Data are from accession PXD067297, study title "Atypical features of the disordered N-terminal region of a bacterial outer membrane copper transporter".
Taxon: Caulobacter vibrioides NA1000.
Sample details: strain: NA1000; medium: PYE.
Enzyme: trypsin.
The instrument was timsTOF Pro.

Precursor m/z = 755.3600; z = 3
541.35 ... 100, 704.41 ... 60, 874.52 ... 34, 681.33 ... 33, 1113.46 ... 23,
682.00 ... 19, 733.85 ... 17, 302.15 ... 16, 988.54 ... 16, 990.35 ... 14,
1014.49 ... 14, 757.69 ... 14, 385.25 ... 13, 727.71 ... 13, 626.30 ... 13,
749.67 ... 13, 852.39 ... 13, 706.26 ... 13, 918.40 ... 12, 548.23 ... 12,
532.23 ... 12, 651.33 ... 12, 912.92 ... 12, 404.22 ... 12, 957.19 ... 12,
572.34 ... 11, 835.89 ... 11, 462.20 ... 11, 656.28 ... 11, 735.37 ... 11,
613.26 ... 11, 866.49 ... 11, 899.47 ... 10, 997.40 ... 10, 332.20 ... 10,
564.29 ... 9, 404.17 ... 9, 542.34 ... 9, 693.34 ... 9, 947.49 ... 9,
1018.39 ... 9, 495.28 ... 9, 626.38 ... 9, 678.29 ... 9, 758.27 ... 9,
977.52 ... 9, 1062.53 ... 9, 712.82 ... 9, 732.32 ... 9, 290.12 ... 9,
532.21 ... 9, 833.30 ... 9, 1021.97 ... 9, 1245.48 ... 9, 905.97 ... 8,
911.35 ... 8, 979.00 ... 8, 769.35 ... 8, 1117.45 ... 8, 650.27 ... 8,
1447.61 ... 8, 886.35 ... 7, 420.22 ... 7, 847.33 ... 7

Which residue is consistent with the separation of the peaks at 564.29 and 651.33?
The peaks are 87.04 apart, matching serine (S) with residue mass 87.03.

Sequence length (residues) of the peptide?
Length: 20 residues.

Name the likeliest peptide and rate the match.
GFPVYSDDMTYNGLYGVLPR
ID confidence: firm, 99%

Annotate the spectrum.
y5	541.35
y6	704.41
y8	874.52
b10	1113.46
b3	302.15
y9	988.54
y3	385.25
parent-NH3 3+	749.67
b6	651.33
b5	564.29
y18-NH3 2+	1021.97
b13	1447.61

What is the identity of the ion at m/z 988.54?
For m/z 988.54, the assignment is y9: the last 9 residues (NGLYGVLPR), charge 1+.

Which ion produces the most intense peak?
m/z 541.35 is due to y5, that is, the last 5 residues (GVLPR), charge 1+.

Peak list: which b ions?
b3, b5, b6, b10 and b13.